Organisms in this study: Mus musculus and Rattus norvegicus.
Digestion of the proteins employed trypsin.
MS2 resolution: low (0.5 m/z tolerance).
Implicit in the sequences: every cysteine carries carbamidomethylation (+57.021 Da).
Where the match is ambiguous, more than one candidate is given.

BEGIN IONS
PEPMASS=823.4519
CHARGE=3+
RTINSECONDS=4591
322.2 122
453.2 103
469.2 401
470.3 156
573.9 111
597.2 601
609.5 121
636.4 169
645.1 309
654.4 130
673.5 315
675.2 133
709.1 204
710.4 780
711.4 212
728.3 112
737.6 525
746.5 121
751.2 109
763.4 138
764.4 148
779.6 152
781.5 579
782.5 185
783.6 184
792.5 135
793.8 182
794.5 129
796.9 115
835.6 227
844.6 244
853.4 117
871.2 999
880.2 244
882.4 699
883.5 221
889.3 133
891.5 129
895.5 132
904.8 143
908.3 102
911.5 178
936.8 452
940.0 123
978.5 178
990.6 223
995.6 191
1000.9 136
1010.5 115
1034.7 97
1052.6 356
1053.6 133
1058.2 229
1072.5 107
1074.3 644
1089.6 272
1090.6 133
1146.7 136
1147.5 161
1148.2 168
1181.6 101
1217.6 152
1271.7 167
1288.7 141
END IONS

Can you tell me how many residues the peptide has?
25 amino acid residues.

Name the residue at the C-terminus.
R, arginine.

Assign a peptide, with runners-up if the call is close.
FLNGFLAGAVVGAAGAGLTALQFFR
Estimated confidence: 99%

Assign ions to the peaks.
322.2: y2 +FR, 469.2: y3 +F, 597.2: y4 +Q, 710.4: y5 +L, 781.5: y6 +A, 882.4: y7 +T, 995.6: y8 +L, 1052.6: y9 +G, 853.4: y18^2, 889.3: y19^2 +A, 763.4: b7, 891.5: b9 +GA, 990.6: b10 +V, 1089.6: b11 +V, 1146.7: b12 +G, 573.9: b12^2, 1217.6: b13 +A, 609.5: b13^2, 1288.7: b14 +A, 645.1: b14^2, 673.5: b15^2 +G, 709.1: b16^2 +A, 737.6: b17^2 +G, 793.8: b18^2 +L, 936.8: b21^2 +TAL, 1000.9: b22^2 +Q, 1074.3: b23^2 +F, 1147.5: b24^2 +F, 764.4: y6-17, 978.5: y8-17, 1072.5: b11-17, 728.3: b17-18^2, 835.6: b19-18^2, 871.2: b20-18^2, 844.6: b19^2 or y18-18^2, 880.2: b20^2 or y19-18^2, 470.3: y3 M+1, 711.4: y5 M+1, 782.5: y6 M+1, 883.5: y7 M+1, 1053.6: y9 M+1, 1090.6: b11 M+1

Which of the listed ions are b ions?
b7, b9, b10, b11, b12, b13, b14, b15, b16, b17, b18, b21, b22, b23 and b24.

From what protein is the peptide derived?
Nuclease EXOG, mitochondrial (Exog, Q8C163, Mus musculus), residues 16 to 40.